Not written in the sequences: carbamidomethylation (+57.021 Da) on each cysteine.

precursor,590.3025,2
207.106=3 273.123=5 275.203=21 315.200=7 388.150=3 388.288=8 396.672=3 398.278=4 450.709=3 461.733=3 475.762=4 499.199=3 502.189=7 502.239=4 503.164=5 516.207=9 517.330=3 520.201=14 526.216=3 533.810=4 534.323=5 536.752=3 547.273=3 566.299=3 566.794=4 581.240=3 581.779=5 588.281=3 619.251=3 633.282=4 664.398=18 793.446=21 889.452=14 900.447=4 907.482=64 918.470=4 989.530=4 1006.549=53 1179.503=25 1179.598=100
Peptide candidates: {"[+42.0106]-MVNEFEIKK": 0.99}
Modifications: acetylation on the N-terminus | Calculated monoisotopic mass: 1178.6005 Da | Neutral mass: 1178.590 Da | Order not shown by the fragments: none
Matched peaks: 275.203 -> y2, 388.288 -> y3, 517.330 -> y4, 664.398 -> y5, 793.446 -> y6, 907.482 -> y7, 1006.549 -> y8, 273.123 -> b2, 516.207 -> b4, 989.530 -> y8-NH3, 1179.598 -> precursor, 520.201 -> internal NEFE

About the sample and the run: Proteins were cut into peptides with trypsin.